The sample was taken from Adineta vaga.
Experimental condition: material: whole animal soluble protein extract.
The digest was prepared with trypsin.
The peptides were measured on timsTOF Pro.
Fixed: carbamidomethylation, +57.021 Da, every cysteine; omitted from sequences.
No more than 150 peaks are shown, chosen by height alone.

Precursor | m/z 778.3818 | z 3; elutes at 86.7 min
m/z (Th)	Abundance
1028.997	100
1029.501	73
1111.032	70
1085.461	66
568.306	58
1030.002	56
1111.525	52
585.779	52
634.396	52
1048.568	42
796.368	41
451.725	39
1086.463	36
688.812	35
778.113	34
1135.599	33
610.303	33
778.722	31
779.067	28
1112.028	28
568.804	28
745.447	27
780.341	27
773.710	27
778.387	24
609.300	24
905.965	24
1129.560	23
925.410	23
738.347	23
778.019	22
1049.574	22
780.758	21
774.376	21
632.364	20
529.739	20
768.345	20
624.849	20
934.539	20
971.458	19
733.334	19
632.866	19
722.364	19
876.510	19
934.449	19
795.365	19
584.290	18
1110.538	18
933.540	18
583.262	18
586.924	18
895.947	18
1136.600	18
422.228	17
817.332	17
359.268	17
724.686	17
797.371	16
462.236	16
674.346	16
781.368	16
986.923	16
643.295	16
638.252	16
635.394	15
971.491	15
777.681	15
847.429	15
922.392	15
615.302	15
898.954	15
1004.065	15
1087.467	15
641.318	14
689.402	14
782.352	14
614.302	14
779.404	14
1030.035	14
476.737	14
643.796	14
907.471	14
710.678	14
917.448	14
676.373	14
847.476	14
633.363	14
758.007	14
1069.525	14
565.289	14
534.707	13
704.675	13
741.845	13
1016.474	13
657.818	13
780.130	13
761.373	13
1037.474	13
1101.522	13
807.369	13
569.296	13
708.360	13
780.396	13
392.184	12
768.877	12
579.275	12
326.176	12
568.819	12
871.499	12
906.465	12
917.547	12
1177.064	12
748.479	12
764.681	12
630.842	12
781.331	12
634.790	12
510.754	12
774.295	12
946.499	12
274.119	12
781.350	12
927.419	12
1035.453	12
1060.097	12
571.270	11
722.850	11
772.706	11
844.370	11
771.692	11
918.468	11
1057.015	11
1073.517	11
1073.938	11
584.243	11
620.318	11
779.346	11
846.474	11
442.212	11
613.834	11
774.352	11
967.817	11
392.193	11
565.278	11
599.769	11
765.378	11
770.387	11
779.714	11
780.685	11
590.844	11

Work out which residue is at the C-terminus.
K = lysine.

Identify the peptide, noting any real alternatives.
IYDMDKDGFISN(+0.98)GELFQVLK (0.98)

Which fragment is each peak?
359.268 y3 | 634.396 y5 | 876.510 y7 | 933.540 y8 | 1048.568 y9 | 1135.599 y10 | 568.306 y10 2+ | 624.849 y11 2+ | 905.965 y16 2+ | 971.491 y17 2+ | 1028.997 y18 2+ | 1110.538 y19 2+ | 392.184 b3 | 638.252 b5 | 1085.461 b9 | 599.769 b10 2+ | 643.295 b11 2+ | 1037.474 b18 2+ | 1101.522 y19-H2O 2+ | 634.790 b11-NH3 2+ | 772.706 precursor-NH3 3+ | 778.387 precursor 3+ | 568.804 y10 2+ isotope | 635.394 y5 isotope | 643.796 b11 2+ isotope | 778.722 precursor 3+ isotope | 906.465 y16 2+ isotope | 934.539 y8 isotope | 1029.501 y18 2+ isotope | 1030.002 y18 2+ 2nd isotope | 1049.574 y9 isotope | 1086.463 b9 isotope | 1087.467 b9 2nd isotope | 1136.600 y10 isotope

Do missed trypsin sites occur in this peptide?
Missed after K6; count 1.

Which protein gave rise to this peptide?
EF-hand domain-containing protein (XAT740_LOCUS40817, A0A815UM37, Adineta ricciae), residues 105 to 124; number of other genes with the same peptide: 4.